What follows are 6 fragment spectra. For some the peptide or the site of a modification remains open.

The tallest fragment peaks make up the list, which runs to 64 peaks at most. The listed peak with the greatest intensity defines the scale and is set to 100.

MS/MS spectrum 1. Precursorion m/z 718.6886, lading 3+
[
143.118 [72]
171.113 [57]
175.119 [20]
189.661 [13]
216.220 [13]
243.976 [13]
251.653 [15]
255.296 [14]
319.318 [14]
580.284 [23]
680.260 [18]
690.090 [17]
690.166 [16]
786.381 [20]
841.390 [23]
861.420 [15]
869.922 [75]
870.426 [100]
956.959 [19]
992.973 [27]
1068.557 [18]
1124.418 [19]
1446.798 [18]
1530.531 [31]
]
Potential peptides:
1. AVASSPAATNSEVKMTSFAER | 0.90
Calculated mass: 2153.0423 Da
Organism: Homo sapiens
Peak annotations:
143.12 a(2)
171.11 b(2)
175.12 y(1)
841.39 y(7)
861.42 y(16)-NH3++
869.92 y(16)++
870.43 b(10)
956.96 y(18)++
1068.56 y(9)

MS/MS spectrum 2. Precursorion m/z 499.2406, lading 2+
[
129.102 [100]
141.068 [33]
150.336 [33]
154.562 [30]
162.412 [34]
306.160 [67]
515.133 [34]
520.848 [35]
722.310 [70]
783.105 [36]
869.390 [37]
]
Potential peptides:
1. KFAETDMR | 0.90
Calculated mass: 996.4699 Da
Organism: Homo sapiens
Peak annotations:
306.16 y(2)
722.31 y(6)
869.39 y(7)

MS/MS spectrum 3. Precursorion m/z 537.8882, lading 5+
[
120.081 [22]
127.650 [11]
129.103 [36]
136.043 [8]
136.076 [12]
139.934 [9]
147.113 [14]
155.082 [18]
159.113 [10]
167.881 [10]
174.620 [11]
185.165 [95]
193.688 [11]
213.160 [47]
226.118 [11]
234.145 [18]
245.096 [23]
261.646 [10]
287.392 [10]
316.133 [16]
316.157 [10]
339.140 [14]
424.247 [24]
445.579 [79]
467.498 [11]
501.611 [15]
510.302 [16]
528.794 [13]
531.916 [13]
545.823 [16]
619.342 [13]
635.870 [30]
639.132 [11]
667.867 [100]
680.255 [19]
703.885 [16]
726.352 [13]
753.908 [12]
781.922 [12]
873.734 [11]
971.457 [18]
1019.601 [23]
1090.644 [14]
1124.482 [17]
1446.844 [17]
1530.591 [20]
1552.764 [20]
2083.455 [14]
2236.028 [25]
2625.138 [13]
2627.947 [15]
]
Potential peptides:
1. IVAERPGTNSTGPAPM(+15.99)APPRAPGPLSK | 0.90
Calculated mass: 2684.4068 Da
Organism: Homo sapiens
Peak annotations:
129.10 y(1)-H2O
147.11 y(1)
155.08 int PG
185.17 a(2)
213.16 b(2)
226.12 int GPA
234.15 y(2)
245.10 int PM(+15.99)
316.13 int APM(+15.99)
445.58 y(13)+++
501.61 y(15)+++
510.30 y(10)++
545.82 y(11)++
619.34 y(12)++
635.87 y(13)-CH4SO++
667.87 y(13)++
1019.60 y(10)
1090.64 y(11)

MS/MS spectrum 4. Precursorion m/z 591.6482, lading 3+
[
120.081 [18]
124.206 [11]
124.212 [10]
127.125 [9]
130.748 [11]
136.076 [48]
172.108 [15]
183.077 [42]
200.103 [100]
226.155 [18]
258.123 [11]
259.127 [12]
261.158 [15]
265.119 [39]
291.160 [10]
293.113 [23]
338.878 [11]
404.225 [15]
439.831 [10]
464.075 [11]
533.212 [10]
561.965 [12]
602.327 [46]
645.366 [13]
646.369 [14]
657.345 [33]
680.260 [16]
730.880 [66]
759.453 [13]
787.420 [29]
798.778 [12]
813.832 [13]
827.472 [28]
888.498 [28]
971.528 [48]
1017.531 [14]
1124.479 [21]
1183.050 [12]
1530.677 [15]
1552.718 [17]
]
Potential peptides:
1. AQLFENVGSPKPVSSGR | 0.90
Calculated mass: 1771.9217 Da
Organism: Homo sapiens
Peak annotations:
120.08 Imm-F
172.11 a(2)
183.08 b(2)-NH3
200.10 b(2)
226.16 int PK
261.16 int LF
602.33 y(6)
657.35 y(13)++
730.88 y(14)++
787.42 y(15)++
827.47 y(8)
971.53 y(10)

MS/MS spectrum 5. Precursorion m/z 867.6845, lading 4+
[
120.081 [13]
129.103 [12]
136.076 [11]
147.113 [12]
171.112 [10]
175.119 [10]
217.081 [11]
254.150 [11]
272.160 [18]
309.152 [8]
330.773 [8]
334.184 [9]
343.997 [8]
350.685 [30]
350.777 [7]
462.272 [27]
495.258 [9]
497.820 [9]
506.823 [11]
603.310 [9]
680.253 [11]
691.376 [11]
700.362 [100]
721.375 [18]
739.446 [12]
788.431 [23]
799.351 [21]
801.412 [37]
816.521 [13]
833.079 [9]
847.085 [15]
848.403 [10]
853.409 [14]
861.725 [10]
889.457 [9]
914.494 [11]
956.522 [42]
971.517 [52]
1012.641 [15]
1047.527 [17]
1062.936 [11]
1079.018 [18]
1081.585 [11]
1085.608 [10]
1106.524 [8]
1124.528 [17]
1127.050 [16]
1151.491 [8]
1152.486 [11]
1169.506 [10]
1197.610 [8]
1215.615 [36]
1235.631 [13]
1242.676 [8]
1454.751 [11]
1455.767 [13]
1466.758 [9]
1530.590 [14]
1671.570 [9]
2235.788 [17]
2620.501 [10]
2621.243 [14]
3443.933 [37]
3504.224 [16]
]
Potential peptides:
1. GAMPPAPVPAGTPAPPGPATMM(+15.99)PDGTLGLTPPTTER | 0.45
2. GAMPPAPVPAGTPAPPGPATM(+15.99)MPDGTLGLTPPTTER | 0.40
Organism: Homo sapiens
Peak annotations for the first candidate:
175.12 y(1)
254.15 int GTL-H2O
272.16 int GTL
350.69 y(6)++
462.27 int PPAPV
495.26 int PAGTPA
603.31 y(5)
700.36 y(6)
721.38 b(8)
801.41 y(7)
889.46 b(10)
914.49 y(8)
971.52 y(9)
1047.53 b(12)
1127.05 y(22)++
1197.61 b(14)-H2O
1215.62 b(14)
1242.68 y(12)
1454.75 y(14)
1466.76 b(17)

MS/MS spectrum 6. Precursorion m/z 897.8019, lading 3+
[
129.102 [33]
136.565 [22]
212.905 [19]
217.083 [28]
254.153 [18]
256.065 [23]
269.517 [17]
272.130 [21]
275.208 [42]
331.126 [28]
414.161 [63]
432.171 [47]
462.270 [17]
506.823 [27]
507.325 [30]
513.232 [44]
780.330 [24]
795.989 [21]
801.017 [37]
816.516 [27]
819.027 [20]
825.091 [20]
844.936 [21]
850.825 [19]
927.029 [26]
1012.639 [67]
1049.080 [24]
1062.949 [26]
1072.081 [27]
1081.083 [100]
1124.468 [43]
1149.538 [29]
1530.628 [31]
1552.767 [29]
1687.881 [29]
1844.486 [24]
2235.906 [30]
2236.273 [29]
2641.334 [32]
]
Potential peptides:
1. TDNTVPFKTPSNEM(+15.99)TPVTIDLVKK | 0.90
Calculated mass: 2690.3837 Da
Organism: Homo sapiens
Peak annotations:
129.10 y(1)-H2O
217.08 b(2)
275.21 y(2)
331.13 b(3)
414.16 b(4)-H2O
432.17 b(4)
506.82 y(9)++
507.33 y(9)++ 13C
513.23 b(5)-H2O
816.52 y(7)
1012.64 y(9)
1049.08 y(19)-CH4SO++
1072.08 y(19)-H2O++
1081.08 y(19)++
1687.88 y(15)

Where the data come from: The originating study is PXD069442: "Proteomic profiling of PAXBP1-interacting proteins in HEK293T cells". The sample was sourced from Homo sapiens. The study maps the protein interaction network of the spliceosome assembly factor PAXBP1 in HEK293T cells to understand how it mediates spliceosome assembly and alternative splicing. Sample conditions: strain: HEK293T; material: cells; extract: in-gel tryptic digest of gel slices. Peptides were generated by digestion with trypsin. The mass spectrometer used was Orbitrap Fusion, with HCD as the fragmentation method.